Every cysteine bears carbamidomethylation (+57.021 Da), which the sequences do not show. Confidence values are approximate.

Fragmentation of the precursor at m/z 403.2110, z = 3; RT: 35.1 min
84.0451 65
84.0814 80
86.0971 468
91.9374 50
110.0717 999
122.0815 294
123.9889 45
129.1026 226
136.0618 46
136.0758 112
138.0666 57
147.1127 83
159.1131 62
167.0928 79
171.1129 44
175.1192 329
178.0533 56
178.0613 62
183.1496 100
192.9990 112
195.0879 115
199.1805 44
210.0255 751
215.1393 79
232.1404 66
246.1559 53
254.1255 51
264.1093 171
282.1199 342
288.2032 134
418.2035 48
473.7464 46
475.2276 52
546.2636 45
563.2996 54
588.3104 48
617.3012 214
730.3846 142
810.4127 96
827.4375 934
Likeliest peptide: VSGHPLAQNER (99%)
Molecular formula: C50H82N18O17
Precursor mass error: +0.5 ppm
Bond coverage: 6 of 10
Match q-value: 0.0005
Measured neutral mass: 1206.611 Da
Residues whose order the peaks leave open: V1-H4, N9-E10
Ion assignments: 175.1192 = y1, 418.2035 = y3, 546.2636 = y4, 617.3012 = y5, 730.3846 = y6, 827.4375 = y7, 810.4127 = y7-NH3, 473.7464 = y8-H2O++, 159.1131 = a2, 167.0928 = int GH-CO, 195.0879 = int GH, 264.1093 = int SGH-H2O, 282.1199 = int SGH, 84.0451 = E-H2O immonium, 86.0971 = L/I immonium, 110.0717 = H immonium

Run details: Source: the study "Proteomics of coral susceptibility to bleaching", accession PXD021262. Proteolysis was carried out with trypsin. Note that the data were acquired on Q Exactive with HCD fragmentation.